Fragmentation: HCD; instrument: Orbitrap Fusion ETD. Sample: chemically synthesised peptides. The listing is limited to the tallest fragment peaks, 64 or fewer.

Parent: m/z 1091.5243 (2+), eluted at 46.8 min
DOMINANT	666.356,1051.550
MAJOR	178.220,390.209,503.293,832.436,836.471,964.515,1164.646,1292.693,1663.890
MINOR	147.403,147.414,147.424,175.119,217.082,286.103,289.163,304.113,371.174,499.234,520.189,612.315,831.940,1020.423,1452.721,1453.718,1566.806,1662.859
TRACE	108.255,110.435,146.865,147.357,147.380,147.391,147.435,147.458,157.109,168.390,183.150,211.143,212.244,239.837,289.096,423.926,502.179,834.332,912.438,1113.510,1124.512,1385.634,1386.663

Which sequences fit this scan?
* DTSDTPLC(cam)QLSQGIYLTNR (99%)

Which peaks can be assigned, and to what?
175.12 -> y1; 289.16 -> y2; 390.21 -> y3; 503.29 -> y4; 666.36 -> y5; 964.52 -> y8; 1051.55 -> y9; 1164.65 -> y10; 1292.69 -> y11; 1452.72 -> y12; 1662.86 -> y14; 831.94 -> y14 2+; 217.08 -> b2; 304.11 -> b3; 520.19 -> b5; 157.11 -> y1-H2O; 286.10 -> b3-H2O; 502.18 -> b5-H2O; 183.15 -> PL-CO internal; 211.14 -> PL internal; 289.10 -> C(cam)Q internal; 371.17 -> PLC(cam) internal; 499.23 -> PLC(cam)Q internal; 612.32 -> PLC(cam)QL internal; 832.44 -> y14 2+ isotope; 1453.72 -> y12 isotope

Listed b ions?
b2, b3 and b5.

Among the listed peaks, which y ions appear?
y1, y2, y3, y4, y5, y8, y9, y10, y11, y12 and y14.

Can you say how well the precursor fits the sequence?
We calculate m/z 1091.5259, so the error is -1.4 ppm.